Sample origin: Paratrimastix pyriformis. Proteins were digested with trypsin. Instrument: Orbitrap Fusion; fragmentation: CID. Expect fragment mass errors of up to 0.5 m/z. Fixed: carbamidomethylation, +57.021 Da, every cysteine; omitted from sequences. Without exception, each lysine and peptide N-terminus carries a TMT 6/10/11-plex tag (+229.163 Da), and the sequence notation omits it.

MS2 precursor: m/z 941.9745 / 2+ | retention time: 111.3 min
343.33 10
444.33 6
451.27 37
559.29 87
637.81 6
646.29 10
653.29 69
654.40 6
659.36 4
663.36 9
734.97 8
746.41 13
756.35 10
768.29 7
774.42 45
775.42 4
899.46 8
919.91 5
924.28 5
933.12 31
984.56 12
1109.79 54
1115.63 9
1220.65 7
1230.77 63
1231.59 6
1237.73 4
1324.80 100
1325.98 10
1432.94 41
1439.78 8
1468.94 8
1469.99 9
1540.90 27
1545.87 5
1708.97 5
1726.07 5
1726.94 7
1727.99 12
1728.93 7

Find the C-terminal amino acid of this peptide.
Arginine [R].

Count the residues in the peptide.
The peptide is 14 residues long.

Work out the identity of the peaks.
- y3+, 451.27
- y5+, 653.29
- y6+, 768.29
- y7+, 899.46
- y9+, 1109.79
- y10+, 1237.73
- y11+, 1324.80
- y12+, 1439.78
- y13+, 1540.90
- b1+, 343.33
- b2+, 444.33
- b3+, 559.29
- b4+, 646.29
- b5+, 774.42
- b7+, 984.56
- b8+, 1115.63
- b9+, 1230.77
- b11+, 1432.94
- b12+, 1545.87
- b13+, 1708.97
- y10-NH3+, 1220.65
- b5-H2O+, 756.35
- a5+, 746.41
- p-H2O++, 933.12
- y5+ M+1, 654.40
- b5+ M+1, 775.42
- b9+ M+1, 1231.59
- y11+ M+1, 1325.98

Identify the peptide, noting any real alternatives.
1. LTDSQPLMDSDLYR (prob. 0.99)

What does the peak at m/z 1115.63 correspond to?
The ion observed at m/z 1115.63 is b8+. It represents the first 8 residues (LTDSQPLM), charge 1+.

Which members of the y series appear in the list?
y3, y5, y6, y7, y9, y10, y11, y12 and y13.

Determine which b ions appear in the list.
b1, b2, b3, b4, b5, b7, b8, b9, b11, b12 and b13.

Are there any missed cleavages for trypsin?
No missed cleavages.